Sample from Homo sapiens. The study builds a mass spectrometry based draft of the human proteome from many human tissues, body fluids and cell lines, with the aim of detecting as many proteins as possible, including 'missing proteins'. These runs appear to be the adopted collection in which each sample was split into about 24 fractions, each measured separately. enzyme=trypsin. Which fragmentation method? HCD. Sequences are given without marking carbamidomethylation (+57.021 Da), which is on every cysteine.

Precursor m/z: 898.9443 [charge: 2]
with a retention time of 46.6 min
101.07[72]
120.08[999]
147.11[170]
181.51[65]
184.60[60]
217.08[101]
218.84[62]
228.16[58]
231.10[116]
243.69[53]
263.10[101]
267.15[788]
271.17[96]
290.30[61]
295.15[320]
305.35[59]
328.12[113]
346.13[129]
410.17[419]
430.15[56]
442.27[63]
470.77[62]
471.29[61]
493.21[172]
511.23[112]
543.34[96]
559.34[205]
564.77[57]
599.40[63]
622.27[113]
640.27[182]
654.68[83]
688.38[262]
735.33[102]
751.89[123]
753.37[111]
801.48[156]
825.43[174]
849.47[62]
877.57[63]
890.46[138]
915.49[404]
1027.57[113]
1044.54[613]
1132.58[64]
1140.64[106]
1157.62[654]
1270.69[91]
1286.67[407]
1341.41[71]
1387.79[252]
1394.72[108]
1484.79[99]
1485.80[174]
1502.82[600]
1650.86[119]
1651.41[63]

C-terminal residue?
That is lysine (K).

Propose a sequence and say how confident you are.
FFDTELENLERQQK
Confidence: 0.99

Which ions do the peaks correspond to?
120.08 imm. F | 267.15 a2 | 1157.62 y9 | 1044.54 y8 | 410.17 b3 | 1286.67 y10 | 915.49 y7 | 295.15 b2 | 688.38 y5 | 559.34 y4 | 640.27 b5 | 493.21 b4-H2O | 147.11 y1 | 751.89 y12 2+ | 231.10 internal-TE | 511.23 b4 | 735.33 b6-H2O | 217.08 internal-DT | 263.10 internal-FD | 101.07 imm. Q